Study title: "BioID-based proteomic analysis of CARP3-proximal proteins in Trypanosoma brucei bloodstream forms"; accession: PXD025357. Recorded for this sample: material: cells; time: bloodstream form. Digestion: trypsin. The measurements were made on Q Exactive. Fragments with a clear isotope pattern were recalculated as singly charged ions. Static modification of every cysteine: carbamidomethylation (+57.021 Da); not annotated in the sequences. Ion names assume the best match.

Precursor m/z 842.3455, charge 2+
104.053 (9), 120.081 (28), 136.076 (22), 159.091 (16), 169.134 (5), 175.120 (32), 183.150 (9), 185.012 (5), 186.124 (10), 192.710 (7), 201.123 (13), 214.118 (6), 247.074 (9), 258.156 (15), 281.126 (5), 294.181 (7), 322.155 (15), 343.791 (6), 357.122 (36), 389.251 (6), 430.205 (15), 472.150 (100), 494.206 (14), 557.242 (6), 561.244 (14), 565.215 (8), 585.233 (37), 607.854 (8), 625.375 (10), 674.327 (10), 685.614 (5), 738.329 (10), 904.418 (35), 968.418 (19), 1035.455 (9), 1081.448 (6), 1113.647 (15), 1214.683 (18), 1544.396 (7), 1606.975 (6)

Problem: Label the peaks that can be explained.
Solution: 175.120: y1 +R; 322.155: y2 +M(+15.99); 494.206: y4 +GD; 738.329: y6 +LM; 968.418: y8 +TE; 357.122: b3 +(-17.03)-QNM; 472.150: b4 +D; 585.233: b5 +L; 258.156: y2-CH4SO; 430.205: y4-CH4SO; 561.244: y5-CH4SO; 674.327: y6-CH4SO; 904.418: y8-CH4SO; 1035.455: y9-CH4SO; 1081.448: y9-H2O; 557.242: a5; 247.074: internal-MD; 104.053: Imm-M

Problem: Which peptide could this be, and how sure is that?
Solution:
  (-17.03)-QNMDLMTELMGDM(+15.99)R | 99%

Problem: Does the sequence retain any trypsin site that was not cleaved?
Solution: No site was missed.

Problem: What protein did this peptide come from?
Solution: Microtubule-associated protein (Tb11.01.3805, Q382Y3), residues 22 to 35.

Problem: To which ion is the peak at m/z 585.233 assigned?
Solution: Peak at m/z 585.233, assigned b5: the first 5 residues (QNMDL), charge 1+.

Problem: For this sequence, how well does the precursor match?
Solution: Theory gives m/z 842.3459; the error is then -0.5 ppm.